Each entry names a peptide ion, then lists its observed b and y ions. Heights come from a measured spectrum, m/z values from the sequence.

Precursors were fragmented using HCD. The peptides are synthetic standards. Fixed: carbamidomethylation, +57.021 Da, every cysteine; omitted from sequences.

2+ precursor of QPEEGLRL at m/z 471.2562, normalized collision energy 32
132.1019 | 5 = y(1); 288.2030 | 22 = y(2); 401.2871 | 9 = y(3); 405.7089 | 100 = b(7) 2+; 407.2269 | 10 = y(7) 2+
458.3085 | 66 = y(4); 587.3511 | 42 = y(5); 716.3937 | 68 = y(6); 813.4465 | 7 = y(7)

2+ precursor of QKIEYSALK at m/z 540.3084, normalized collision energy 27
147.1128 | 50 = y(1); 257.1608 | 5 = b(2); 260.1969 | 12 = y(2); 331.2340 | 6 = y(3); 370.2449 | 8 = b(3)
412.2316 | 4 = y(7) 2+; 418.2660 | 18 = y(4); 476.2791 | 10 = y(8) 2+; 581.3293 | 34 = y(5); 710.3719 | 61 = y(6)
820.4199 | 4 = b(7); 823.4560 | 100 = y(7); 933.5040 | 4 = b(8)

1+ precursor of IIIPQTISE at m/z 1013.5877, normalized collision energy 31
227.1754 | 21 = b(2); 235.0925 | 12 = y(2); 340.2595 | 6 = b(3); 449.2242 | 7 = y(4); 577.2828 | 2 = y(5)
666.4185 | 11 = b(6); 674.3356 | 100 = y(6); 779.5026 | 4 = b(7); 787.4196 | 10 = y(7)

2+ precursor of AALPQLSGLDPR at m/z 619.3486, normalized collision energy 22
143.0815 | 2 = b(2); 256.1656 | 9 = b(3); 272.1717 | 41 = y(2); 387.1987 | 2 = y(3); 481.2769 | 2 = b(5)
491.7694 | 100 = y(9) 2+; 548.3115 | 14 = y(10) 2+; 557.3042 | 4 = y(5); 594.3610 | 5 = b(6); 644.3362 | 8 = y(6)
681.3930 | 3 = b(7); 757.4203 | 3 = y(7); 851.4985 | 2 = b(9); 885.4789 | 1 = y(8); 966.5255 | 8 = b(10)
982.5316 | 21 = y(9)

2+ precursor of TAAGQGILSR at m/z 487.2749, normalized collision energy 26
173.0921 | 55 = b(2); 175.1190 | 2 = y(1); 244.1292 | 16 = b(3); 262.1510 | 9 = y(2); 301.1506 | 5 = b(4)
337.2032 | 4 = y(6) 2+; 365.7140 | 3 = y(7) 2+; 375.2350 | 17 = y(3); 401.2325 | 17 = y(8) 2+; 429.2092 | 5 = b(5)
436.7511 | 6 = y(9) 2+; 486.2307 | 1 = b(6); 488.3191 | 6 = y(4); 545.3406 | 48 = y(5); 599.3148 | 2 = b(7)
673.3992 | 15 = y(6); 712.3988 | 1 = b(8); 730.4206 | 54 = y(7); 801.4577 | 100 = y(8); 872.4948 | 5 = y(9)

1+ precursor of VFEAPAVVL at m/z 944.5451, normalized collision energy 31
132.1019 | 4 = y(1); 231.1703 | 7 = y(2); 247.1441 | 76 = b(2); 330.2387 | 9 = y(3); 376.1867 | 84 = b(3)
401.2758 | 4 = y(4); 447.2238 | 62 = b(4); 498.3286 | 100 = y(5); 544.2766 | 21 = b(5); 569.3657 | 13 = y(6)
615.3137 | 62 = b(6); 714.3821 | 51 = b(7); 813.4505 | 16 = b(8)

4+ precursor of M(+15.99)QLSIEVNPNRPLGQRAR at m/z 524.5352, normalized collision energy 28
175.1190 | 2 = y(1); 276.1013 | 21 = b(2); 388.8951 | 2 = y(10) 3+; 389.1853 | 12 = b(3); 426.9095 | 3 = y(11) 3+
459.9323 | 10 = y(12) 3+; 476.2173 | 2 = b(4); 502.9464 | 24 = y(13) 3+; 540.6411 | 24 = y(14) 3+; 569.6518 | 100 = y(15) 3+
582.8391 | 9 = y(10) 2+; 607.3465 | 83 = y(16) 3+; 639.8605 | 8 = y(11) 2+; 650.0327 | 7 = y(17) 3+; 689.3947 | 7 = y(12) 2+
718.3440 | 1 = b(6); 753.9160 | 8 = y(13) 2+; 810.4581 | 2 = y(14) 2+; 853.9741 | 4 = y(15) 2+